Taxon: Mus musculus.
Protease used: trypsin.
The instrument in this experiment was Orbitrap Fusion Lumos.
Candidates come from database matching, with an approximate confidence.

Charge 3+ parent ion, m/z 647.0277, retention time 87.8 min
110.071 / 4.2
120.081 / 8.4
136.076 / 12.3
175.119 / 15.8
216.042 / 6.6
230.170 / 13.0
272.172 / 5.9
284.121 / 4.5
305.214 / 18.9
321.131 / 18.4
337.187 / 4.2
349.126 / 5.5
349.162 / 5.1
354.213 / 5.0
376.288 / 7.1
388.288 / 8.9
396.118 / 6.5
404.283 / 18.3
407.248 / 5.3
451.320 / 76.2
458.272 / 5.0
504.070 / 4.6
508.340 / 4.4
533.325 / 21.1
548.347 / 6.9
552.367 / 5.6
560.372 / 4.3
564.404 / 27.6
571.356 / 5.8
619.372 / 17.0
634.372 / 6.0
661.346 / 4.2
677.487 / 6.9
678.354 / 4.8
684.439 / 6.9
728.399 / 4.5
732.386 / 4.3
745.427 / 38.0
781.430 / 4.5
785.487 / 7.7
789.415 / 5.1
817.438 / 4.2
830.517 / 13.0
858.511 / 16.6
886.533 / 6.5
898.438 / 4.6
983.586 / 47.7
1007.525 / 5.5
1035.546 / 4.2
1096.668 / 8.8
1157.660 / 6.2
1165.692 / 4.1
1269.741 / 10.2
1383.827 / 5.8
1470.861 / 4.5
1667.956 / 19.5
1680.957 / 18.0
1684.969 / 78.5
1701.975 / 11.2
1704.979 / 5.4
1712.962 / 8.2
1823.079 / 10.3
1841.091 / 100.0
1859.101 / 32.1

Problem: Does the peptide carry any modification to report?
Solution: Yes, modified as follows: a TMTpro tag on the N-terminus and phosphorylation on S4.

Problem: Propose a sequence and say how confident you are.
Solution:
#1 [+304.2071]-RSQS[+79.9663]LPTTLLSPVR (prob. 98%)

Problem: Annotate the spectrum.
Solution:
| m/z | ion |
|---|---|
| 983.586 | y9 |
| 745.427 | b4-H3PO4 |
| 305.214 | tag ion |
| 858.511 | b5-H3PO4 |
| 175.119 | y1 |
| 1096.668 | y10 |
| 785.487 | y7 |
| 684.439 | y6 |
| 548.347 | b2 |
| 886.533 | y8 |
| 1157.660 | b8-H3PO4 |
| 571.356 | y5 |
| 1383.827 | b10-H3PO4 |
| 354.213 | y3-NH3 |
| 458.272 | y4 |
| 1470.861 | b11-H3PO4 |
| 1165.692 | y11-H3PO4 |